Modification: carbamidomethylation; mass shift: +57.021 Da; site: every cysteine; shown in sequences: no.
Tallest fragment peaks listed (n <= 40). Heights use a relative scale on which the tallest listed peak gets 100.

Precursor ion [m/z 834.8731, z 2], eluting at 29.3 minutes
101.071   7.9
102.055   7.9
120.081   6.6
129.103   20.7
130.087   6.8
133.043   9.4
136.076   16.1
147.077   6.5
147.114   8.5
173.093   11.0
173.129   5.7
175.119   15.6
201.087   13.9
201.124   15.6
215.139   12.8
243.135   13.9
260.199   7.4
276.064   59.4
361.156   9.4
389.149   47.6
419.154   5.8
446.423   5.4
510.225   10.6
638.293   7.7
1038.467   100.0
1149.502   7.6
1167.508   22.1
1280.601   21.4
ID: CDILEPATMQGYDR
Estimated confidence: almost certain
Alternative assignments: none in contention
Modifications: only the fixed ones
Formula: C69H109N19O25S2
Theoretical neutral mass: 1667.7283 Da
Share of listed intensity explained: 79%
Bonds covered: 7 of 13
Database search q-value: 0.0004
Stretches of unproven order: C1-D2, P6-M9, G11-D13
Matched peaks:
101.071: imm. Q
102.055: imm. E
133.043: a(1)
136.076: imm. Y
173.093: AT internal
175.119: y(1)
215.139: LE-28 internal
243.135: LE internal
276.064: b(2)
361.156: a(3)
389.149: b(3)
510.225: y(4)
638.293: y(5)
1038.467: y(9)
1149.502: y(10)-18
1167.508: y(10)
1280.601: y(11)

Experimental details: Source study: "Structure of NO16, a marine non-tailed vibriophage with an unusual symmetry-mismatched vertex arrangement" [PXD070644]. Species in the dataset: Vibrio anguillarum and Elsinorevirus NO16. Recorded for this sample: material: SDS-PAGE gel band (60 kDa) of purified phage preparation; extract: in-gel trypsin digestion. The proteins were cleaved with trypsin. Mass spectrometer: Orbitrap Exploris 240. Fragmentation method: HCD.